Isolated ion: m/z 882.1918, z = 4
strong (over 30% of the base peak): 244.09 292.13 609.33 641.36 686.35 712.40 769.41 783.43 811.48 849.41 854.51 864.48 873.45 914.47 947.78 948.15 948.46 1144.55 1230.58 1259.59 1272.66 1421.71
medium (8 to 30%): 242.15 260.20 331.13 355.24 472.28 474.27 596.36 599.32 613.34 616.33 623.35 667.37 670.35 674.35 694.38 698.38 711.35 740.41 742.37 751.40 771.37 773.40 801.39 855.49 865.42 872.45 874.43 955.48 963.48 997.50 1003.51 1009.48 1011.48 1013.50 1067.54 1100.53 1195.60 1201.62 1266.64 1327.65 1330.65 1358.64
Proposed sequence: LLQDSGAPDGTLNIIHGQHEAVN[Deamidated]FIC[Carbamidomethyl]DHPDIK
Probability correct: 90%
Close rivals: none close
Mods: deamidation on N23 and carbamidomethylation on C26
Monoisotopic mass: 3524.6994 Da
Precursor error: +11.0 ppm
Explained intensity: 17%
Backbone bonds with an ion: 11 of 31
From protein: Methylmalonate-semialdehyde/malonate-semialdehyde dehydrogenase [acylating], mitochondrial (ALDH6A1, Q02252)
Residues the ladder does not order: D4-A7, P8-I15, H16-A21, I25-D27, P29-D30, I31-K32
Fragment matches: 260.20 is y2+; 355.24 is b3+; 472.28 is y4+; 609.33 is y5+; 947.78 is y25+++; 997.50 is y8+; 1009.48 is y17++; 1100.53 is y30+++; 1144.55 is y9+; 1259.59 is y10+; 1358.64 is y11+

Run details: Derived from Homo sapiens. FFPE sections deparaffinized (xylene, ethanol series), lysed/reduced/alkylated at 99°C, trypsin digested, C18 desalted; EASY-nLC 1200 C18 75 min gradient on Q Exactive HF-X, DDA, HCD. Conditions of this sample: material: kidney biopsy, formalin-fixed paraffin-embedded; clinical group: focal segmental glomerulosclerosis (children). Proteolysis: trypsin. How were the ions fragmented? By HCD.